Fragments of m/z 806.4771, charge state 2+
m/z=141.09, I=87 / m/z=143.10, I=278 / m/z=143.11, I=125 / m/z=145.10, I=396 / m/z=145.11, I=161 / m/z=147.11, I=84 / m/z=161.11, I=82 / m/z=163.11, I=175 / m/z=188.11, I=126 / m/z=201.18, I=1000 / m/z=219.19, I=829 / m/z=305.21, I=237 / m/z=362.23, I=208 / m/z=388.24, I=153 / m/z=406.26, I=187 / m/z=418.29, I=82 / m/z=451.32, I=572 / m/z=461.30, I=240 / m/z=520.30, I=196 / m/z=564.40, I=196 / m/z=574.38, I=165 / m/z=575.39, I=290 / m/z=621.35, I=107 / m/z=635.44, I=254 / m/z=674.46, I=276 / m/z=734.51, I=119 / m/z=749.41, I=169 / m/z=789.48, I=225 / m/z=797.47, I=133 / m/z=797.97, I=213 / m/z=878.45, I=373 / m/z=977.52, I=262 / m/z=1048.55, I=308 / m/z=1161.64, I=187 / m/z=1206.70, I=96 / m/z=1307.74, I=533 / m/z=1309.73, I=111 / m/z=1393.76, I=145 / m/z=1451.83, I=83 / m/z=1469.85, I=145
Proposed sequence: (itraq8)-TNTQEVALK(itraq8) - confident
Molecular formula: C56[13C]14H122N18[15N]2O22
Monoisotopic mass: 1610.9453 Da
Precursor error: -3.5 ppm
Intensity explained: 38%
Cleavages seen: 8 of 8
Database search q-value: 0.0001
Source protein: Putative basement membrane-specific heparan sulfate proteoglycan core protein isoform X11 (C7M84_005268, A0A3R7SUV3)
Protein's organism: Penaeus vannamei
Observed mass: 1610.940 Da
Termini: one end was not made by the enzyme
Order not shown by the fragments: none
Assigned peaks: [(451.32, "y1"), (878.45, "b5"), (1048.55, "b7"), (977.52, "b6"), (635.44, "y3"), (305.21, "tag ion"), (797.97, "prec-NH3^2+"), (520.30, "b2"), (564.40, "y2"), (406.26, "b1"), (1161.64, "b8"), (749.41, "b4"), (797.47, "prec-H2O^2+"), (734.51, "y4"), (621.35, "b3"), (1206.70, "y8")]

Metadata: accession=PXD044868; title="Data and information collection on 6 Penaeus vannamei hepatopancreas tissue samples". Source organism: Penaeus vannamei. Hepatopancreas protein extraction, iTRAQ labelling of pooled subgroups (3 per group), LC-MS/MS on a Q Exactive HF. Sample details: material: hepatopancreas; treatment: white spot syndrome virus infection; time: 12 h post infection. The digesting enzyme was trypsin. The measurements were made on Q Exactive HF.